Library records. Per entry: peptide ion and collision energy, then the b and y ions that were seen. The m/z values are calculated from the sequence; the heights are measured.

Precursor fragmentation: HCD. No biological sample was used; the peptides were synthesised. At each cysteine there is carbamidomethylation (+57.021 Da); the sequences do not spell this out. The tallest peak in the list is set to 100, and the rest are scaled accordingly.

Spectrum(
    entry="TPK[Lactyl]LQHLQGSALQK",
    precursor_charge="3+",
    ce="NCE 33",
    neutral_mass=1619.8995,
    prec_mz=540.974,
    peaks=[(147.113, 100, "y_1"), (199.108, 17, "b_2"), (275.171, 25, "y_2"), (388.255, 16, "y_3"), (389.216, 21, "b_6 2+"), (399.224, 20, "b_3"), (422.748, 12, "y_8 2+"), (459.293, 10, "y_4"), (491.277, 26, "y_9 2+"), (509.788, 13, "b_8 2+"), (512.308, 7, "b_4"), (538.298, 6, "b_9 2+"), (581.814, 16, "b_10 2+"), (603.346, 73, "y_6"), (611.849, 39, "y_11 2+"), (640.366, 20, "b_5"), (711.907, 68, "y_12 2+"), (731.405, 54, "y_7"), (760.433, 43, "y_13 2+"), (777.425, 24, "b_6"), (844.489, 41, "y_8"), (890.509, 8, "b_7"), (981.548, 19, "y_9"), (1018.568, 9, "b_8"), (1233.659, 12, "b_11")]
)

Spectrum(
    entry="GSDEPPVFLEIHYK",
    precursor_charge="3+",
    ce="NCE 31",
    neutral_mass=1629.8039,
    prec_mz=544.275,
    peaks=[(145.061, 30, "b_2"), (147.113, 10, "y_1"), (260.088, 13, "b_3"), (310.176, 17, "y_2"), (389.130, 6, "b_4"), (401.727, 5, "y_6 2+"), (447.235, 15, "y_3"), (475.261, 3, "y_7 2+"), (486.183, 3, "b_5"), (524.795, 1, "y_8 2+"), (560.319, 10, "y_4"), (573.321, 20, "y_9 2+"), (583.236, 3, "b_6"), (621.848, 100, "y_10 2+"), (661.325, 1, "b_12 2+"), (682.304, 4, "b_7"), (686.369, 1, "y_11 2+"), (689.362, 18, "y_5"), (743.882, 1, "y_12 2+"), (787.398, 1, "y_13 2+"), (802.446, 18, "y_6"), (829.373, 1, "b_8"), (942.457, 1, "b_9"), (949.514, 30, "y_7"), (1048.583, 6, "y_8"), (1145.635, 17, "y_9"), (1242.688, 2, "y_10")]
)

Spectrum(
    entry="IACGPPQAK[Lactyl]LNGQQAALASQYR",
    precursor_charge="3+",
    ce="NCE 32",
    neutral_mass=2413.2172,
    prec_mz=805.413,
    peaks=[(175.119, 31, "y_1"), (185.128, 21, "b_2"), (338.182, 19, "y_2"), (402.181, 20, "b_4"), (404.719, 1, "y_7 2+"), (466.241, 13, "y_3"), (553.273, 48, "y_4"), (568.296, 7, "y_10 2+"), (596.807, 2, "y_11 2+"), (611.816, 1, "b_11 2+"), (624.310, 100, "y_5"), (640.327, 2, "b_12 2+"), (653.829, 2, "y_12 2+"), (724.345, 3, "b_7"), (737.394, 75, "y_6"), (808.431, 78, "y_7"), (810.429, 6, "y_14 2+"), (839.422, 2, "b_16 2+"), (879.468, 87, "y_8"), (895.965, 1, "b_17 2+"), (958.503, 8, "y_17 2+"), (1007.029, 10, "y_18 2+"), (1007.527, 47, "y_9"), (1039.028, 2, "b_20 2+"), (1135.585, 6, "y_10"), (1192.607, 16, "y_11"), (1279.646, 10, "b_12"), (1306.650, 16, "y_12"), (1419.734, 7, "y_13")]
)

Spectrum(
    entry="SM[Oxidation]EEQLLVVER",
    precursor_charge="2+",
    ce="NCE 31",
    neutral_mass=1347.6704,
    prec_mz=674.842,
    peaks=[(175.119, 100, "y_1"), (235.075, 53, "b_2"), (304.162, 21, "y_2"), (364.117, 27, "b_3"), (403.230, 45, "y_3"), (493.160, 9, "b_4"), (502.298, 53, "y_4"), (615.382, 48, "y_5"), (621.218, 3, "b_5"), (631.326, 45, "y_10 2+"), (728.466, 19, "y_6"), (734.303, 7, "b_6"), (847.387, 1, "b_7"), (856.525, 12, "y_7"), (985.568, 22, "y_8"), (1114.610, 21, "y_9")]
)